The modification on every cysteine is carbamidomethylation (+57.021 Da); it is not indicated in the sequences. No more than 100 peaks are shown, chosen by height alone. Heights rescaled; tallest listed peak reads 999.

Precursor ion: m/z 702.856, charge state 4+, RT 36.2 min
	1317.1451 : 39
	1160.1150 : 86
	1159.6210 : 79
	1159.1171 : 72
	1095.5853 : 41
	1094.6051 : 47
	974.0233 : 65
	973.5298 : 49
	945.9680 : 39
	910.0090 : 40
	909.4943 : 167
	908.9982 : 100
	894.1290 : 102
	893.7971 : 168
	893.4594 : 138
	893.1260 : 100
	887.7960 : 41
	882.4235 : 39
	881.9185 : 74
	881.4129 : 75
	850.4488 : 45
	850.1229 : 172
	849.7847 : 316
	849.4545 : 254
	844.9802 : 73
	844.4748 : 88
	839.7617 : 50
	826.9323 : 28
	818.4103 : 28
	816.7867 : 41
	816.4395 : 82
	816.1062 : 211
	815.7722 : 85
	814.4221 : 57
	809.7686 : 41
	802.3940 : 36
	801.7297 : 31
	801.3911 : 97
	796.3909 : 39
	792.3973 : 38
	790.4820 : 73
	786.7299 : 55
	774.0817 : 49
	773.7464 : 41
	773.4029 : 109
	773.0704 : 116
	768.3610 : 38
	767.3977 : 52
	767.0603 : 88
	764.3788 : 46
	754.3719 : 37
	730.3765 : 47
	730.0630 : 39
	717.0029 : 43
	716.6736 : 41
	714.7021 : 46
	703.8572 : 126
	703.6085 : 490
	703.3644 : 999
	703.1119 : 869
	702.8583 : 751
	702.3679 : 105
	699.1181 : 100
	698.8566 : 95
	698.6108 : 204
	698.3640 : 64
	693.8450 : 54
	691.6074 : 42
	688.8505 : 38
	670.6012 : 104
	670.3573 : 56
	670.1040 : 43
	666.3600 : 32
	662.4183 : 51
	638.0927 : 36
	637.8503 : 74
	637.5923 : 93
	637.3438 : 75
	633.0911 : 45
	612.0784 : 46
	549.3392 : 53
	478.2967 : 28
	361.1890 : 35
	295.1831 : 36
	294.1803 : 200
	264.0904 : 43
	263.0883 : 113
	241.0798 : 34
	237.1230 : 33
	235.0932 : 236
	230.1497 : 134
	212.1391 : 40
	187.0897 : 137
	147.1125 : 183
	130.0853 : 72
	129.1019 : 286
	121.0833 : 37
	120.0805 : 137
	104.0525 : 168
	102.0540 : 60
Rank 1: MMTKEELEEEQRVQKEQLAAIFK
Confidence: 99%
Modified residues: none
Elemental formula: C121H202N32O40S2
From protein: Matrix-remodeling-associated protein 7 (MXRA7, P84157)
Position in protein: 156-178
Organism: Homo sapiens
Measured neutral mass: 2807.395 Da
Peak assignments: 147.11 is y1; 294.18 is y2; 478.30 is y4; 549.34 is y5; 662.42 is y6; 790.48 is y7; 844.47 is y14^2+; 909.00 is y15^2+; 973.53 is y16^2+; 1094.61 is y18^2+; 730.06 is y18^3+; 1159.12 is y19^2+; 773.07 is y19^3+; 815.77 is y20^3+; 612.08 is y20^4+; 849.45 is y21^3+; 637.34 is y21^4+; 893.13 is y22^3+; 670.10 is y22^4+; 263.09 is b2; 881.41 is b14^2+; 801.39 is b20^3+; 129.10 is y1-18; 130.09 is y1-17; 235.09 is a2; 698.36 is precursor-18^4+; 698.61 is precursor-17^4+; 702.86 is precursor^4+; 212.14 is internal TK-18; 230.15 is internal TK; 361.19 is internal MTK; 102.05 is Imm-E; 104.05 is Imm-M; 120.08 is Imm-F; 121.08 is Imm-F isotope; 264.09 is b2 isotope; 295.18 is y2 isotope; 637.59 is y21^4+ isotope; 670.36 is y22^4+ isotope; 698.86 is precursor-17^4+ isotope; 703.11 is precursor^4+ isotope; 703.36 is precursor^4+ 2nd isotope; 773.40 is y19^3+ isotope; 801.73 is b20^3+ isotope; 816.11 is y20^3+ isotope; 816.44 is y20^3+ 2nd isotope; 844.98 is y14^2+ isotope; 849.78 is y21^3+ isotope; 850.12 is y21^3+ 2nd isotope; 881.92 is b14^2+ isotope; 882.42 is b14^2+ 2nd isotope; 893.46 is y22^3+ isotope; 893.80 is y22^3+ 2nd isotope; 894.13 is y22^3+ 3rd isotope; 909.49 is y15^2+ isotope; 974.02 is y16^2+ isotope; 1159.62 is y19^2+ isotope; 1160.12 is y19^2+ 2nd isotope

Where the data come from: Source species: Homo sapiens. Proteins were cut into peptides with trypsin. The fragmentation method was HCD.